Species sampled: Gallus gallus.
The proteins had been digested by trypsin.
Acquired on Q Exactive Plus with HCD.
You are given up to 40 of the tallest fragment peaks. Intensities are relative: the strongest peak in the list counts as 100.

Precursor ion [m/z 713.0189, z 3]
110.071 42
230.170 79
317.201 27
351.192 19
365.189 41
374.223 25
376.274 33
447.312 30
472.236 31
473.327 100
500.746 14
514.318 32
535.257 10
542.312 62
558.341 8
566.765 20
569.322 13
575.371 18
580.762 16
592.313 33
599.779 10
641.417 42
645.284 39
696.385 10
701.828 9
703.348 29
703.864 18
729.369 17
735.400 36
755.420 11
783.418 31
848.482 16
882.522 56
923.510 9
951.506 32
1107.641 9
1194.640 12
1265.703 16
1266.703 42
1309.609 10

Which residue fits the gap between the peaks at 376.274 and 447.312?
The gap amounts to 71.038; the matching residue is alanine (A) at residue mass 71.037.

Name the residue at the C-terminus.
Residue: lysine (K).

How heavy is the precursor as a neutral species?
2136.035 Da, i.e. (m/z − 1.00728) × 3.

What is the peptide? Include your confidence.
(tmt)-SSTSHVDGC(cam)ELC(cam)QAK(tmt)
Match probability: 0.99
Next best: none

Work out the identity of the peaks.
230.170 → tag ion
110.071 → Imm-H
365.189 → b5^2
645.284 → b10^2
735.400 → y4
376.274 → y1
592.313 → b4
472.236 → b7^2
447.312 → y2
317.201 → b1
575.371 → y3
729.369 → b5
848.482 → y5
580.762 → b9^2
500.746 → b8^2
1309.609 → y9
701.828 → b11^2
558.341 → y3-NH3